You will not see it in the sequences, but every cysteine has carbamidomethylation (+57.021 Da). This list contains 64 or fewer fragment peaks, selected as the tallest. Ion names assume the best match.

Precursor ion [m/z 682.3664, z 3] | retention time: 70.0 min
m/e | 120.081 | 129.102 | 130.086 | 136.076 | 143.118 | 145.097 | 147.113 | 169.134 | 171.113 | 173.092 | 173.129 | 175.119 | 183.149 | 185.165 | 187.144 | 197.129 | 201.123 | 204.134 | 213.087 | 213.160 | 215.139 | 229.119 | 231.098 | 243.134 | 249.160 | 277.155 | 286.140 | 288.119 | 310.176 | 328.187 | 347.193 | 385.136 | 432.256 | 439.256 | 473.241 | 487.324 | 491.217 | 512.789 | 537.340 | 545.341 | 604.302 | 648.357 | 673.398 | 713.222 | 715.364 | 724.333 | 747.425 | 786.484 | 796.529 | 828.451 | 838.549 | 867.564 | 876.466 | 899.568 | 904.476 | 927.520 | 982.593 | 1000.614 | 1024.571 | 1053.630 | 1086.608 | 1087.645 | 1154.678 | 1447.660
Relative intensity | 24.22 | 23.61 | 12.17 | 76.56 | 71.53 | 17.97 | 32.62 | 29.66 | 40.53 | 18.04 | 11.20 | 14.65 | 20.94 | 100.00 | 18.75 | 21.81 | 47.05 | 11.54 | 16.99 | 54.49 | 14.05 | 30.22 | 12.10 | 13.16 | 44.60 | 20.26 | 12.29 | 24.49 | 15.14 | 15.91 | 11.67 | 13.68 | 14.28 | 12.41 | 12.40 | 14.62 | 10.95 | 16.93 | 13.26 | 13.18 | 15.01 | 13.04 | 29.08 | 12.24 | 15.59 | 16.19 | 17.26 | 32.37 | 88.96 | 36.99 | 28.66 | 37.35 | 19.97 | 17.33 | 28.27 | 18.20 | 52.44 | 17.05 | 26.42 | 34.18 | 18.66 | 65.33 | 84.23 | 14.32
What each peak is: 147.113 [y1 +K], 204.134 [y2 +G], 648.357 [y6], 747.425 [y7 +V], 876.466 [y8 +E], 1086.608 [y10 +PL], 215.139 [b2 +TL], 491.217 [b4 +EM[Oxidation]], 604.302 [b5 +I], 129.102 [y1-H2O], 130.086 [y1-NH3], 201.123 [y4-NH3 2+], 197.129 [b2-H2O], 187.144 [a2]
Leading candidate: TLEM[Oxidation]IVQQPLEVTETLGK
Match probability: 90%
Mods: oxidation on M4
Elemental formula: C89H153N21O31S
Calculated mass: 2044.0762 Da
Error: +0.6 ppm
Cleavages seen: 9 of 17
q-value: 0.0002
Protein: Small ribosomal subunit protein uS9 (rpsI, A0A857DEI6)
Protein's organism: Dehalobacter restrictus
Residues whose order the peaks leave open: T1-L2, E3-M4, V6-Q8, P9-L10, T13-L16

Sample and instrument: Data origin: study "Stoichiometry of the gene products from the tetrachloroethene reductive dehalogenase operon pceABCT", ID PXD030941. This sample is of Dehalobacter restrictus origin. Enzyme used for proteolysis: trypsin. The peptide ions were fragmented by HCD; the mass spectrometer was Orbitrap Exploris 480.